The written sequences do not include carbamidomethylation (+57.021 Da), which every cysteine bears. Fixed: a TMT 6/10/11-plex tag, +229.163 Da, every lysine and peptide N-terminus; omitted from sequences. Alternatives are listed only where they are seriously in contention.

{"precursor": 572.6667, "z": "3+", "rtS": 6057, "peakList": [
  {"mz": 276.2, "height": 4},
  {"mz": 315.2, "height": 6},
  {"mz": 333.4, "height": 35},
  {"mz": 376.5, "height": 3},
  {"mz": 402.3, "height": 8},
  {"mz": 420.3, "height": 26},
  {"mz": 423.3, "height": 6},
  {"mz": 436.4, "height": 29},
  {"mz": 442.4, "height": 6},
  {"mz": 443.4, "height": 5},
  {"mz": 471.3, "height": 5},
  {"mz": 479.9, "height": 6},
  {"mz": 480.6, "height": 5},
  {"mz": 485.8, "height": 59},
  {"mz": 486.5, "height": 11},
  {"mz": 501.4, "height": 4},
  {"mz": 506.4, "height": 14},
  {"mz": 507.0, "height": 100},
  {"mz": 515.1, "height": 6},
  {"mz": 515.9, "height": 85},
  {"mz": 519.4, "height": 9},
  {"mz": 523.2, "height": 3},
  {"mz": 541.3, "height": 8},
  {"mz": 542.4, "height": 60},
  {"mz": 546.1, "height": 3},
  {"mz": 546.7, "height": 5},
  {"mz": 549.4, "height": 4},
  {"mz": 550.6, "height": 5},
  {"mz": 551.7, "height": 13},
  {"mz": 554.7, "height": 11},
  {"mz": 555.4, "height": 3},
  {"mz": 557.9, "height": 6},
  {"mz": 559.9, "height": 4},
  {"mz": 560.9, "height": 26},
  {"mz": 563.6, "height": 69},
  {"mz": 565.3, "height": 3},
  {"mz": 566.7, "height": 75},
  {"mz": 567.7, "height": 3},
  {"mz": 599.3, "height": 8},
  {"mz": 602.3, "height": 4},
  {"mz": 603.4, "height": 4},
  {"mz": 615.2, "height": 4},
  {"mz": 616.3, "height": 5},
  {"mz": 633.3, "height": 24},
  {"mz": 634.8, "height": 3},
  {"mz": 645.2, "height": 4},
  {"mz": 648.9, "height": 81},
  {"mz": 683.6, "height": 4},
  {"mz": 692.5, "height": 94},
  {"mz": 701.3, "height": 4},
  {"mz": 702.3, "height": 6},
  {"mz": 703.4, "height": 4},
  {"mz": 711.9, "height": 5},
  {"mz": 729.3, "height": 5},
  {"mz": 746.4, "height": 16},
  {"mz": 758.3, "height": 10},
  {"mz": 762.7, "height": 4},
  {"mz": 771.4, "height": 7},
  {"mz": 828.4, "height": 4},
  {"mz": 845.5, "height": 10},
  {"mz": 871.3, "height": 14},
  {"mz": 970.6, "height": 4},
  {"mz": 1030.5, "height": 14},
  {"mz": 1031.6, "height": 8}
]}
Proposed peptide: TQDALIVLNVSGTR (confidence 0.99)
Modified residues: only the fixed ones
Theoretical neutral mass: 1714.9780 Da
Mass error: +0.1 ppm
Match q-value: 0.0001
Observed mass: 1714.978 Da
Peak labels: b11^2+ = 692.5 | b10^2+ = 648.9 | precursor-H2O^3+ = 566.7 | b8^2+ = 542.4 | b7^2+ = 485.8 | y3 = 333.4 | b6^2+ = 436.4 | y4 = 420.3 | y6 = 633.3 | y7 = 746.4 | b6 = 871.3 | b5 = 758.3 | y8 = 845.5 | y5 = 519.4 | y8^2+ = 423.3 | y3-H2O = 315.2 | y9^2+ = 479.9 | b7 = 970.6 | y2 = 276.2 | b4 = 645.2

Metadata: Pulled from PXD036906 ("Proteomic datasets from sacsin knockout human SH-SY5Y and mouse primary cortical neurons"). The sample is from Mus musculus. Protease used: trypsin. For these spectra the fragmentation method was CID. Fragment masses are of low resolution, good to about 0.5 m/z.